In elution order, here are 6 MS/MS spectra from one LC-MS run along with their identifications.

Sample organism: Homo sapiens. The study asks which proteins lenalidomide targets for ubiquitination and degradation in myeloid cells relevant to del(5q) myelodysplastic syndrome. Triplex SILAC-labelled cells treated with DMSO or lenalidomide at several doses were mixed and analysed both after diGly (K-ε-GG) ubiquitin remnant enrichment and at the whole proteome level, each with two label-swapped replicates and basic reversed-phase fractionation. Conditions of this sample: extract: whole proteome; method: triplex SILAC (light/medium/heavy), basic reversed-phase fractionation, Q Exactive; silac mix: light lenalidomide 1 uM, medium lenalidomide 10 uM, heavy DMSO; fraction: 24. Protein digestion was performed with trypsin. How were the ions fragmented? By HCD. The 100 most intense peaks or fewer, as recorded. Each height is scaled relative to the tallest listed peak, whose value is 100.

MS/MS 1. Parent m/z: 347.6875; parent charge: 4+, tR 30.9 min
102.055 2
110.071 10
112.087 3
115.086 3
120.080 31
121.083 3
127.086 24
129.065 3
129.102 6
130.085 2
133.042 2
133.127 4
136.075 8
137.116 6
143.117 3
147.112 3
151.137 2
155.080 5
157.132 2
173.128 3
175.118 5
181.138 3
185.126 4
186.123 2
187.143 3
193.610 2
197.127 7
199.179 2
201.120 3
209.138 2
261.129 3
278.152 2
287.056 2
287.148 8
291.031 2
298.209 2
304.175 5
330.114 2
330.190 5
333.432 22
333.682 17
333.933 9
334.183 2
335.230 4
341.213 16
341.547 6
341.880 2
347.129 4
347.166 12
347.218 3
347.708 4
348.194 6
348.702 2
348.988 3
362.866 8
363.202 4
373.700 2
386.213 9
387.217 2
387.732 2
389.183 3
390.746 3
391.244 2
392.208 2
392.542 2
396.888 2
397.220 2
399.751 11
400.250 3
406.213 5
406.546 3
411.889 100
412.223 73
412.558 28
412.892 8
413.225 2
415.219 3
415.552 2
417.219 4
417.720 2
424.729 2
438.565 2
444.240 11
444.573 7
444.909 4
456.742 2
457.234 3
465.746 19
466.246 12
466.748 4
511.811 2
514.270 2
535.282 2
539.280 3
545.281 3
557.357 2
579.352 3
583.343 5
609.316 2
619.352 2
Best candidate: GPFRPSGFRPNR (0.99)
Mods: none
Molecular formula: C62H94N22O15
Error: -4.3 ppm
Cleavages seen: 8 of 11
From protein: E3 ubiquitin-protein ligase TRIM58 (TRIM58, Q8NG06)
Organism: Homo sapiens
Neutral mass: 1386.721 Da
Peak assignments: 112.087 = imm. R-NH3; 120.080 = imm. F; 121.083 = imm. F M+1; 127.086 = a2; 155.080 = b2; 175.118 = y1; 193.610 = y3²⁺; 278.152 = b5²⁺; 304.175 = int. FR; 333.432 = y11⁴⁺; 333.682 = y11⁴⁺ M+1; 333.933 = y11⁴⁺ M+2; 334.183 = y11⁴⁺ M+3; 362.866 = y9³⁺; 363.202 = y9³⁺ M+1; 373.700 = y6²⁺; 386.213 = y3; 387.217 = y3 M+1; 411.889 = y10³⁺; 412.223 = y10³⁺ M+1; 412.558 = y10³⁺ M+2; 412.892 = y10³⁺ M+3; 417.219 = y7²⁺; 417.720 = y7²⁺ M+1; 444.240 = y11³⁺; 444.573 = y11³⁺ M+1; 444.909 = y11³⁺ M+2; 456.742 = y8-H2O²⁺; 457.234 = y8-NH3²⁺; 465.746 = y8²⁺; 466.246 = y8²⁺ M+1; 466.748 = y8²⁺ M+2; 535.282 = y9-NH3²⁺; 545.281 = int. PSGFR

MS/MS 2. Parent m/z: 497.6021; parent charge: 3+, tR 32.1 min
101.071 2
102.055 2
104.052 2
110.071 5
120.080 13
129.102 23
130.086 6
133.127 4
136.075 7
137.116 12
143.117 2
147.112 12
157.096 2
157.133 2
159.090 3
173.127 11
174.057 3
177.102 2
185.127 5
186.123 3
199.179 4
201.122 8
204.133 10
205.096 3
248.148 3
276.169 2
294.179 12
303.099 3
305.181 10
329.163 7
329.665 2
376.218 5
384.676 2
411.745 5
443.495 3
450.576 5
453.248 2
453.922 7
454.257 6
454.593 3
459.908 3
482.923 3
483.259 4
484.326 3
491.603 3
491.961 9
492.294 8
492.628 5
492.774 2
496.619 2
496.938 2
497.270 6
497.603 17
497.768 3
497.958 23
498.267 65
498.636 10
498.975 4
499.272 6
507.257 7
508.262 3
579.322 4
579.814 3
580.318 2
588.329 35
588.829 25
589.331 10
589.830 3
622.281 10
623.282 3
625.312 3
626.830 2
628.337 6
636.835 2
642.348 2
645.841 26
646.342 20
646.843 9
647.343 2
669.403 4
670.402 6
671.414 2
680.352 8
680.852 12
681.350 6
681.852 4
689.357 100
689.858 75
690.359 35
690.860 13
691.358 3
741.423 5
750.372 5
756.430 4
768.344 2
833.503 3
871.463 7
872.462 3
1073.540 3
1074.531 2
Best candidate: ISDARVVKDMATGK (0.99)
Mods: none
Molecular formula: C62H111N19O21S
Error: -5.2 ppm
Cleavages seen: 11 of 13
Neutral mass: 1489.784 Da
Peak assignments: 104.052 = imm. M; 129.102 = y1-H2O; 130.086 = y1-NH3; 147.112 = y1; 173.127 = a2; 186.123 = y2-H2O; 201.122 = b2; 204.133 = y2; 305.181 = y3; 376.218 = y4; 459.908 = y13³⁺; 491.603 = prec-H2O³⁺; 492.774 = b9²⁺; 497.603 = prec³⁺; 507.257 = y5; 508.262 = y5 M+1; 579.322 = y11-H2O²⁺; 579.814 = y11-NH3²⁺; 580.318 = y11-NH3²⁺ M+1; 588.329 = y11²⁺; 588.829 = y11²⁺ M+1; 589.331 = y11²⁺ M+2; 589.830 = y11²⁺ M+3; 622.281 = y6; 623.282 = y6 M+1; 636.835 = y12-H2O²⁺; 642.348 = b6; 645.841 = y12²⁺; 646.342 = y12²⁺ M+1; 646.843 = y12²⁺ M+2; 647.343 = y12²⁺ M+3; 680.352 = y13-H2O²⁺; 680.852 = y13-H2O²⁺ M+1; 681.350 = y13-H2O²⁺ M+2; 681.852 = y13-H2O²⁺ M+3; 689.357 = y13²⁺; 689.858 = y13²⁺ M+1; 690.359 = y13²⁺ M+2; 690.860 = y13²⁺ M+3; 741.423 = b7; 750.372 = y7

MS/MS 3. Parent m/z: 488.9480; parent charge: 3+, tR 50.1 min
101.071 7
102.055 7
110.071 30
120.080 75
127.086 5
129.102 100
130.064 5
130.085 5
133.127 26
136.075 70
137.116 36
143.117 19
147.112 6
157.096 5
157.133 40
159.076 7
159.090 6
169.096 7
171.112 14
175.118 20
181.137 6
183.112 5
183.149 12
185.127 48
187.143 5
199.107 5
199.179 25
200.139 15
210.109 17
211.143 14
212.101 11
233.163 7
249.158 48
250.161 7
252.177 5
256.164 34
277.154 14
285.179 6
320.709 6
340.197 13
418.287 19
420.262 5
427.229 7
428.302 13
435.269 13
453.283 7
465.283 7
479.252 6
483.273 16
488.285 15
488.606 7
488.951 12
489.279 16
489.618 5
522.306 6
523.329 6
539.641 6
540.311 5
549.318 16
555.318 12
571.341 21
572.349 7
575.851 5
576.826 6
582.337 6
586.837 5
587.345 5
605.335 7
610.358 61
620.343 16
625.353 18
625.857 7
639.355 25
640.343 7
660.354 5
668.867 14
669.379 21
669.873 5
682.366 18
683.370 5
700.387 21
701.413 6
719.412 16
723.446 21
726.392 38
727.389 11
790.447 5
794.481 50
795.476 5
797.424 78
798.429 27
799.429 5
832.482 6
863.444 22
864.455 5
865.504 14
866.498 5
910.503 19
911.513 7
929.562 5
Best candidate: KSPNKIASGFFLR (0.99)
Mods: none
Molecular formula: C68H109N19O17
Error: -1.8 ppm
Cleavages seen: 11 of 12
From protein: Serine-protein kinase ATM (ATM, Q13315)
Organism: Homo sapiens
Neutral mass: 1463.822 Da
Peak assignments: 120.080 = imm. F; 157.096 = b3²⁺; 175.118 = y1; 199.107 = b2-NH3; 340.197 = int. PNK; 427.229 = b4; 435.269 = y3; 453.283 = int. PNKI; 483.273 = prec-NH3³⁺; 555.318 = b5; 576.826 = y10²⁺; 582.337 = y4; 625.353 = y11²⁺; 625.857 = y11²⁺ M+1; 639.355 = y5; 660.354 = y12-NH3²⁺; 668.867 = y12²⁺; 726.392 = y6; 797.424 = y7; 798.429 = y7 M+1; 799.429 = y7 M+2; 910.503 = y8; 911.513 = y8 M+1

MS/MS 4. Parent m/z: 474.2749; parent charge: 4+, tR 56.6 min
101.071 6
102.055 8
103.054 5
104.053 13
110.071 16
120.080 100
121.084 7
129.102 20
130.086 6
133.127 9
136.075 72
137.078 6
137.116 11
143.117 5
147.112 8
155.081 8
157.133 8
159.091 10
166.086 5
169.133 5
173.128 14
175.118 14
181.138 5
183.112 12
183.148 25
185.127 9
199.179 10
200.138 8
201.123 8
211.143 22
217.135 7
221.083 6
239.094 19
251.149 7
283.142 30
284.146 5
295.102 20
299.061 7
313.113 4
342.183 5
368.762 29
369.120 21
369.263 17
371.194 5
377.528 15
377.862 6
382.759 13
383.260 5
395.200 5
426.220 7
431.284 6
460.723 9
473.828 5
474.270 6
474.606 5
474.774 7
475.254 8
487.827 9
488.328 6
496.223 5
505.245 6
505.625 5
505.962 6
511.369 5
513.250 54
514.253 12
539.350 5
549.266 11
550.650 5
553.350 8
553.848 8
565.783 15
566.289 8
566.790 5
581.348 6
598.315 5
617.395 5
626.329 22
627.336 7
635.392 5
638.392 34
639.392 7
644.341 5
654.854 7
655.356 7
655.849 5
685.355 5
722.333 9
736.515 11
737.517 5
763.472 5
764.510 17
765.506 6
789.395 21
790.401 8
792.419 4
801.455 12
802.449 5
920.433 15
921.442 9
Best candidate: IRKIPGVPIMYISNHR (0.99)
Mods: none
Molecular formula: C86H144N26O20S
Error: -3.5 ppm
Cleavages seen: 9 of 15
From protein: rRNA-processing protein FCF1 homolog (FCF1, Q9Y324)
Organism: Homo sapiens
Neutral mass: 1893.070 Da
Peak assignments: 104.053 = imm. M; 110.071 = imm. H; 136.075 = imm. Y; 137.078 = imm. Y M+1; 175.118 = y1; 342.183 = int. PIM; 377.528 = y9³⁺; 377.862 = y9³⁺ M+1; 382.759 = b7²⁺; 383.260 = b7²⁺ M+1; 395.200 = y6²⁺; 426.220 = y3; 431.284 = b8²⁺; 460.723 = y7²⁺; 487.827 = b9²⁺; 488.328 = b9²⁺ M+1; 496.223 = y4-NH3; 505.245 = int. PIMY; 511.369 = b4; 513.250 = y4; 514.253 = y4 M+1; 553.350 = b10²⁺; 553.848 = b10²⁺ M+1; 565.783 = y9²⁺; 566.289 = y9²⁺ M+1; 566.790 = y9²⁺ M+2; 626.329 = y5; 627.336 = y5 M+1; 736.515 = a7; 737.517 = a7 M+1; 764.510 = b7; 789.395 = y6; 790.401 = y6 M+1; 920.433 = y7; 921.442 = y7 M+1

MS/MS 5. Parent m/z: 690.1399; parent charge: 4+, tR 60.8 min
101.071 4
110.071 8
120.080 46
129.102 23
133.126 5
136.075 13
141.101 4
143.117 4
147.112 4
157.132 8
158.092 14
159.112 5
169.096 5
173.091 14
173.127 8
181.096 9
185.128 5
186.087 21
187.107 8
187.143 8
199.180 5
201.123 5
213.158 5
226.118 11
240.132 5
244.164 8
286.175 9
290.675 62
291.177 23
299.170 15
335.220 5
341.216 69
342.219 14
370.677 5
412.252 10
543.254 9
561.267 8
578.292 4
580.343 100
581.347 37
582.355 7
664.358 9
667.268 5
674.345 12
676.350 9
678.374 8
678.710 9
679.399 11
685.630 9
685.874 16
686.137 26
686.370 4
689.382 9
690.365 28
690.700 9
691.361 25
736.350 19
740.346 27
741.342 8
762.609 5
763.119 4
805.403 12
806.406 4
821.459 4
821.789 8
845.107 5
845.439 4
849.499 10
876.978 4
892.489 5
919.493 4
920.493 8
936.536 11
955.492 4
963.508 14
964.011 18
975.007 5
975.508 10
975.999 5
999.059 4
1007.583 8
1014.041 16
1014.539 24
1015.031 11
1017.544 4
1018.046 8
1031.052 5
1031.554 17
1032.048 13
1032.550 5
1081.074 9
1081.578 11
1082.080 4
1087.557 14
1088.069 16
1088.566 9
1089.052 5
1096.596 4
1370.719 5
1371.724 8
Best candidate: QPAPTTIGGLNKKPM[Oxidation]SLASGLVPAAPPK (0.90)
Mods: oxidation on M15
Molecular formula: C123H209N33O36S
Error: +1.7 ppm
Cleavages seen: 7 of 27
From protein: Microtubule-associated protein 4 (MAP4, P27816)
Organism: Homo sapiens
Neutral mass: 2756.530 Da
Peak assignments: 101.071 = a1; 129.102 = y1-H2O; 147.112 = y1; 226.118 = b2; 240.132 = int. PAA; 244.164 = y2; 290.675 = y6²⁺; 291.177 = y6²⁺ M+1; 341.216 = y3; 342.219 = y3 M+1; 412.252 = y4; 578.292 = b6-H2O; 580.343 = y6; 581.347 = y6 M+1; 582.355 = y6 M+2; 685.630 = prec-H2O⁴⁺; 685.874 = prec-NH3⁴⁺; 975.007 = b20-NH3²⁺; 975.508 = b20-NH3²⁺ M+1; 1007.583 = y11; 1031.052 = b21-H2O²⁺; 1031.554 = b21-NH3²⁺; 1032.048 = b21-NH3²⁺ M+1; 1032.550 = b21-NH3²⁺ M+2; 1081.074 = b22-NH3²⁺; 1081.578 = b22-NH3²⁺ M+1; 1082.080 = b22-NH3²⁺ M+2

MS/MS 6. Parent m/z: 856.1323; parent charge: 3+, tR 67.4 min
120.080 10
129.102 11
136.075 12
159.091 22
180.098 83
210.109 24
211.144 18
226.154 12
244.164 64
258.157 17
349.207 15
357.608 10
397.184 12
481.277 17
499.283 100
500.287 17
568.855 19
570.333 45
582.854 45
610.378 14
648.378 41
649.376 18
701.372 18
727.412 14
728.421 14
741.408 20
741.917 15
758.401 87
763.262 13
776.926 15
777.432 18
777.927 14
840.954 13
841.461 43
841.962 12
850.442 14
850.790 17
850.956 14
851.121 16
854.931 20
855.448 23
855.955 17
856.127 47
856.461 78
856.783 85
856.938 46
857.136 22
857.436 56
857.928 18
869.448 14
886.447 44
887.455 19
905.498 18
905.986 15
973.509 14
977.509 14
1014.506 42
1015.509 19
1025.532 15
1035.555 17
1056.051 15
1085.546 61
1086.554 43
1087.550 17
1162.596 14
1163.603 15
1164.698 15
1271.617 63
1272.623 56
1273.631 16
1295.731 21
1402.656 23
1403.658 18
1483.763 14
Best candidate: TRSPKPLLTGLMWAQQGTTPGTPK (0.90)
Mods: none
Molecular formula: C114H188N32O33S
Error: +0.5 ppm
Cleavages seen: 11 of 23
From protein: Mannosyl-oligosaccharide glucosidase (MOGS, Q13724)
Organism: Homo sapiens
Neutral mass: 2565.375 Da
Peak assignments: 129.102 = y1-H2O; 159.091 = imm. W; 226.154 = y2-H2O; 244.164 = y2; 258.157 = b2; 481.277 = y5-H2O; 499.283 = y5; 500.287 = y5 M+1; 570.333 = b5; 582.854 = b11²⁺; 648.378 = b12²⁺; 701.372 = y7; 741.408 = b13²⁺; 758.401 = y8; 776.926 = b14²⁺; 777.432 = b14²⁺ M+1; 777.927 = b14²⁺ M+2; 840.954 = b15²⁺; 850.442 = prec-NH3³⁺; 886.447 = y9; 887.455 = y9 M+1; 1014.506 = y10; 1015.509 = y10 M+1; 1025.532 = b19-H2O²⁺; 1085.546 = y11; 1086.554 = y11 M+1; 1087.550 = y11 M+2; 1164.698 = b11; 1271.617 = y12; 1272.623 = y12 M+1; 1273.631 = y12 M+2; 1295.731 = b12; 1402.656 = y13; 1403.658 = y13 M+1